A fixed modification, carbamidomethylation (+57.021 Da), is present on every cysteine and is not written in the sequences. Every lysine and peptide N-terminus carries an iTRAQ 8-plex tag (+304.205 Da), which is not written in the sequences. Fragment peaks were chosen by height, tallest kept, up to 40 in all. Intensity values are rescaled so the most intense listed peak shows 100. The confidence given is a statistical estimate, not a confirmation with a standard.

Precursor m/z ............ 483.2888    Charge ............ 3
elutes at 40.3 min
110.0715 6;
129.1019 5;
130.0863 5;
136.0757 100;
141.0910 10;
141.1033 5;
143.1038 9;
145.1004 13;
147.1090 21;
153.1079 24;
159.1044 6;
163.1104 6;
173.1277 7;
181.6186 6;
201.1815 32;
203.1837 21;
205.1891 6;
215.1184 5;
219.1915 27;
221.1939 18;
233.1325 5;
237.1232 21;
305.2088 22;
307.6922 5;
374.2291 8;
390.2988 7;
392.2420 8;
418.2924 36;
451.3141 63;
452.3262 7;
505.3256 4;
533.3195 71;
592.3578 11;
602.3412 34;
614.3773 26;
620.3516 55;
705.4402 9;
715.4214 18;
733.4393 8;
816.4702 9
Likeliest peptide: LDSLTYK - confident
PTMs: only the fixed ones; Formula: C52[13C]14H110N14[15N]2O19; Calculated mass: 1446.8544 Da; Share of listed intensity explained: 63%; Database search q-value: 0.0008; Observed mass: 1446.845 Da; Stretches of unproven order: none
Assignments:
451.3141: y1
614.3773: y2
307.6922: y2^2
715.4214: y3
418.2924: b1
533.3195: b2
620.3516: b3
733.4393: b4
602.3412: b3-18
816.4702: b5-18
390.2988: a1
505.3256: a2
592.3578: a3
705.4402: a4
136.0757: immonium Y
305.2088: tag ion

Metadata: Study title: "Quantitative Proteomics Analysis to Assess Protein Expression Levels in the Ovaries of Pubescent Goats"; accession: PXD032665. The biological source of the sample is Capra hircus. The sample: strain: Anhui white goat; material: ovary; itraq mix: prepubertal and pubertal ovaries. The digest was prepared with trypsin. Spectra were acquired on Q Exactive HF.